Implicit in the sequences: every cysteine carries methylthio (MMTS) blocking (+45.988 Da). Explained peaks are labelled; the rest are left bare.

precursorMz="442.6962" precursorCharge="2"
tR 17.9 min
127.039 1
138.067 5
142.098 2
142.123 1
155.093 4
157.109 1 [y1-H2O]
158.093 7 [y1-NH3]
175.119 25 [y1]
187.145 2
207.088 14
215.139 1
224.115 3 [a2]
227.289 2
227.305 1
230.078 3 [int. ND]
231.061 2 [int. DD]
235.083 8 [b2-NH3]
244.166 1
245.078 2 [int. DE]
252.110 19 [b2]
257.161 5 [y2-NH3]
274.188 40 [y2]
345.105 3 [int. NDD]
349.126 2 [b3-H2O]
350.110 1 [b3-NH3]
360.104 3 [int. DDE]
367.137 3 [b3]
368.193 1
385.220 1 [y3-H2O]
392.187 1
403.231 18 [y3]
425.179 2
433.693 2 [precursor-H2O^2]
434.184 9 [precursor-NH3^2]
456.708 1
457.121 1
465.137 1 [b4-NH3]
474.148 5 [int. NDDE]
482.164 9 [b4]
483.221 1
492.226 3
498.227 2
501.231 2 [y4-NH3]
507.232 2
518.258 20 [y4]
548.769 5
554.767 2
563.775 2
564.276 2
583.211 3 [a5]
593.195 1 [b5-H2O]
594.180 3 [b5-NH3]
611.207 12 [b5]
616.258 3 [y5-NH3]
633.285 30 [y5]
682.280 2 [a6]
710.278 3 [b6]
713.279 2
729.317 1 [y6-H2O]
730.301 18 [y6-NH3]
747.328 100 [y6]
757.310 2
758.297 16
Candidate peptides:
1. HNDDEVR, probability 99%
PTMs: none
Calculated monoisotopic mass: 883.3784 Da
Matched intensity: 82%
Backbone bonds with an ion: 6 of 6
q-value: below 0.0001

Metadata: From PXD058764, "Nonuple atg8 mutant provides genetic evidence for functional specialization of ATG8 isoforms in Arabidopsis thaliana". Sampled organism(s): Arabidopsis thaliana. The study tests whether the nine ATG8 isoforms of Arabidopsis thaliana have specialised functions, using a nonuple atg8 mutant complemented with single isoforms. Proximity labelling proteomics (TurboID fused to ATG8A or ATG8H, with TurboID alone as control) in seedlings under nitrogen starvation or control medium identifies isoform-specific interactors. Sample conditions: strain: Col-0; material: seedlings, 7-day-old; extract: streptavidin pull-down of biotinylated proteins, on-bead trypsin digest. Digestion was done with trypsin. Note that the data were acquired on Orbitrap Exploris 480 with HCD fragmentation.